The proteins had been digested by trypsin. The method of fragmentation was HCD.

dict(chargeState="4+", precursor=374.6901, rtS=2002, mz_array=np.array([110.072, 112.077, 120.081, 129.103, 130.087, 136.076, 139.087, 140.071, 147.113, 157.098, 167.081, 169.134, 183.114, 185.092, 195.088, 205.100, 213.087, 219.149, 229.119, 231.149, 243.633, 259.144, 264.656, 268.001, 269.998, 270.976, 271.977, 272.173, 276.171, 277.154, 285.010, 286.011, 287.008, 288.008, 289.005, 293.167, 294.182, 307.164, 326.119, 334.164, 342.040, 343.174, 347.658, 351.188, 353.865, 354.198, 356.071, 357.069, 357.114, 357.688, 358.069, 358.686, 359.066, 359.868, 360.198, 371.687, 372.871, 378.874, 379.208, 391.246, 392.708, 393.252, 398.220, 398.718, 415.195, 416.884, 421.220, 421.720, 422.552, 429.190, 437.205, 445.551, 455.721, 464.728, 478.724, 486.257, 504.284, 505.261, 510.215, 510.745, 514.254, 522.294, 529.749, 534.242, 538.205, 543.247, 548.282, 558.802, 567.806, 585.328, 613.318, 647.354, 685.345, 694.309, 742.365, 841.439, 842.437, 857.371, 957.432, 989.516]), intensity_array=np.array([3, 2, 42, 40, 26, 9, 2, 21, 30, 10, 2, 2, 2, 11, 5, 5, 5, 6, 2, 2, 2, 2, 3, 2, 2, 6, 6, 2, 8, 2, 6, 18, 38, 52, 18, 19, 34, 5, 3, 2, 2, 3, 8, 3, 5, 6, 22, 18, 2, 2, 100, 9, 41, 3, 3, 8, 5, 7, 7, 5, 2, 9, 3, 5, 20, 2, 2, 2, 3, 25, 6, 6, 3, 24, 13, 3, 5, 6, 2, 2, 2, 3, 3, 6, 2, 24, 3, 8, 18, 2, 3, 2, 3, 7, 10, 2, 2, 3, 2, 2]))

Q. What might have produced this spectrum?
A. ETMGHRYVEVFK 0.99

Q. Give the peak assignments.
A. H immonium = 110.072, F immonium = 120.081, y1-H2O = 129.103, y1-NH3 = 130.087, Y immonium = 136.076, y1 = 147.113, b2-H2O = 213.087, y2-H2O = 276.171, y2-NH3 = 277.154, y2 = 294.182, b6-H2O++ = 347.658, internal-GHR = 351.188, y8+++ = 359.868, y9+++ = 378.874, y9+++ isotope = 379.208, y3 = 393.252, y10+++ = 422.552, b7-H2O++ = 429.190, b8-H2O++ = 478.724, y4-H2O = 504.284, y4-NH3 = 505.261, internal-GHRY = 514.254, y4 = 522.294, b5-H2O = 538.205, b9-H2O++ = 543.247, internal-RYVE = 548.282, y9-H2O++ = 558.802, y9++ = 567.806, b6-H2O = 694.309, b7-H2O = 857.371, b8-NH3 = 957.432

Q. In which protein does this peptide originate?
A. Heterogeneous nuclear ribonucleoprotein H (HNRNPH1, P31943), residues 76 to 87 (other genes whose proteins hold it: 1).

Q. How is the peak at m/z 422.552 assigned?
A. Ion y10+++ is the peak at m/z 422.552: the last 10 residues (MGHRYVEVFK), charge 3+.

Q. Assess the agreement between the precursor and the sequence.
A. The calculated m/z is 374.6895, so the error is +1.6 ppm.

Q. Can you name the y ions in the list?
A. y1, y2, y3, y4, y8, y9 and y10.